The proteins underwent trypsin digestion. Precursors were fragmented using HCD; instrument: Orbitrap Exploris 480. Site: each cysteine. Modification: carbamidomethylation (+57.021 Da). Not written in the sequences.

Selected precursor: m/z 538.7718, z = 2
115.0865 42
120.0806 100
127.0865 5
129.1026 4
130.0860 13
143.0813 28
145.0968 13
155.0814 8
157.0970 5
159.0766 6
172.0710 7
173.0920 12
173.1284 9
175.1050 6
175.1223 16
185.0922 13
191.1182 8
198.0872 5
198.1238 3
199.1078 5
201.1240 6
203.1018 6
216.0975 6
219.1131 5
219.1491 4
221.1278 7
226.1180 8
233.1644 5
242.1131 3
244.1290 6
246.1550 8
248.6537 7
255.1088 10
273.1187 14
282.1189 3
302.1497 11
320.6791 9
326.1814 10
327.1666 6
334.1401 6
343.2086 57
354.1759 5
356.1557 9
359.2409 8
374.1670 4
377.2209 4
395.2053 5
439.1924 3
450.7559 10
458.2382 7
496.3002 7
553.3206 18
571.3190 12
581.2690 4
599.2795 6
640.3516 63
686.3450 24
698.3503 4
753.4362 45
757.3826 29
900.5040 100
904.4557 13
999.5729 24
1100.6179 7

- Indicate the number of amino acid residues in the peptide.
  A total of 10 residues.

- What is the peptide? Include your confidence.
  ATFADIDPAR
P(correct): 99%

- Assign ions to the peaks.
  imm F	120.08
a2	145.10
b2-18	155.08
b2	173.09
y2	246.16
b3-18	302.15
y3-17	326.18
int. FAD	334.14
y3	343.21
y4	458.24
y5	571.32
y6	686.35
y7	757.38
y8	904.46

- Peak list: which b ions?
  b2.